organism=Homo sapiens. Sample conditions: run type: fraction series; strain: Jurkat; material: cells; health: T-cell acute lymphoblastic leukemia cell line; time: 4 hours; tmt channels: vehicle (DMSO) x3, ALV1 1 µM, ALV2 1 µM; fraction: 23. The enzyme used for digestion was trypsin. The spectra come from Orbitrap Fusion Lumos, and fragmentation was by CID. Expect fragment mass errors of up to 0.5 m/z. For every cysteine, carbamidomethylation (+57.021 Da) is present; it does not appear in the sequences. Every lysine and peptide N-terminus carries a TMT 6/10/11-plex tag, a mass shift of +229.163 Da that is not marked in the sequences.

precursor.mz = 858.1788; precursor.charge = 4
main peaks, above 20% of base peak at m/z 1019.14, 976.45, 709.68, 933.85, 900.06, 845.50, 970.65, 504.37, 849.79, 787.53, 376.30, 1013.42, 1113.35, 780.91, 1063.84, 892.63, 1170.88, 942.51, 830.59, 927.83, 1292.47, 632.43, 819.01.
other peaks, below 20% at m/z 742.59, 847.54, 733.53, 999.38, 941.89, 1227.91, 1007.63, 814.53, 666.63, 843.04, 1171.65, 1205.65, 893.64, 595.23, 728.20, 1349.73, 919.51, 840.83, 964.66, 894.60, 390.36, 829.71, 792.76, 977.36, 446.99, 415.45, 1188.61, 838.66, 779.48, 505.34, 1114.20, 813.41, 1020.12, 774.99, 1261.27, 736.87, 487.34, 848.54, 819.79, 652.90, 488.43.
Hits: {"EEPGHIPTQHVEEAVNEVDNENTQQK": "firm, 99%"}
PTMs: only the fixed ones | Formula: C139[13C]8H231N39[15N]2O53 | Theoretical neutral mass: 3428.6850 Da | Bonds covered: 14 of 25 | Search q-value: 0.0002
Fragment assignments: 1019.14 -> b25^3, 976.45 -> y6 or b24^3, 709.68 -> b17^3, 933.85 -> b23^3, 900.06 -> b22^3, 504.37 -> y2, 376.30 -> y1, 1113.35 -> b18^2, 780.91 -> y18^3 or b19^3, 1063.84 -> b17^2, 892.63 -> b14^2 or b6, 1170.88 -> y18^2 or b19^2, 830.59 -> y5-NH3, 1292.47 -> b21^2, 632.43 -> y3, 819.01 -> b20^3, 742.59 -> b18^3, 847.54 -> y5, 733.53 -> y4, 999.38 -> b16^2, 941.89 -> b15^2, 1227.91 -> b20^2, 814.53 -> y19^3, 666.63 -> b16^3, 1205.65 -> y8, 728.20 -> b11^2, 390.36 -> b5^2, 446.99 -> b6^2, 1188.61 -> y8-NH3, 779.48 -> b5, 505.34 -> y2 isotope, 487.34 -> y2-NH3, 848.54 -> y5 isotope, 652.90 -> y9^2